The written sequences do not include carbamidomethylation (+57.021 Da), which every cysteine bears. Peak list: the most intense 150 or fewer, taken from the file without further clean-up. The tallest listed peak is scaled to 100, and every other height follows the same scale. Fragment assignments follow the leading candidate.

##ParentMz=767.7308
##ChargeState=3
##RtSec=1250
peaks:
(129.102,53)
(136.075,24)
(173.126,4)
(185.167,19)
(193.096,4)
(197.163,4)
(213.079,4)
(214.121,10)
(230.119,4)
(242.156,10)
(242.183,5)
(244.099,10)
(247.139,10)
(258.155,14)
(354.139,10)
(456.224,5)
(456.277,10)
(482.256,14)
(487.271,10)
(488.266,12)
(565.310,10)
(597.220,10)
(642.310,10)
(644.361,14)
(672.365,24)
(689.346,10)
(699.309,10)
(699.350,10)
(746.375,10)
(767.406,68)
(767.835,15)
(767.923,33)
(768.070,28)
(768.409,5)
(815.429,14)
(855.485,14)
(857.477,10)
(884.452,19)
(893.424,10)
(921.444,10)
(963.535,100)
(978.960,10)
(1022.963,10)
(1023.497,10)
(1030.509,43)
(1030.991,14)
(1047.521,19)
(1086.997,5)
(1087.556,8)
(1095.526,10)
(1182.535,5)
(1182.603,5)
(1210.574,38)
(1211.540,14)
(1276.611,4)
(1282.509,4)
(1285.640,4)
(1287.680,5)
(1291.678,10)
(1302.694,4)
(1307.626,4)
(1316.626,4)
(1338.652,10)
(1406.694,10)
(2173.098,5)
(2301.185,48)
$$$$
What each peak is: 565.31 [y5], 963.54 [y9], 815.43 [y14++], 1030.51 [y18++], 2173.10 [y19 +L], 242.18 [b2 +KL], 672.37 [b6], 884.45 [b8 +PD], 1047.52 [b9 +Y], 1210.57 [b10 +Y], 1338.65 [b11 +K], 2301.19 [p], 136.08 [imm. Y]
Peptide call: KLLDSDPDYYKPTSLGVAYR
Match confidence: 90%
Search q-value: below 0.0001 | Measured neutral mass: 2300.171 Da | Order taken from the database: L3-D6, P7-D8, P12-L15, G16-R20

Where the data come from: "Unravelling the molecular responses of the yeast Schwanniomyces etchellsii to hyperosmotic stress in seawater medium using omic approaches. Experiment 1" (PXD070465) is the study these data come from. Proteolytic enzyme: trypsin. Spectra from TripleTOF 6600+.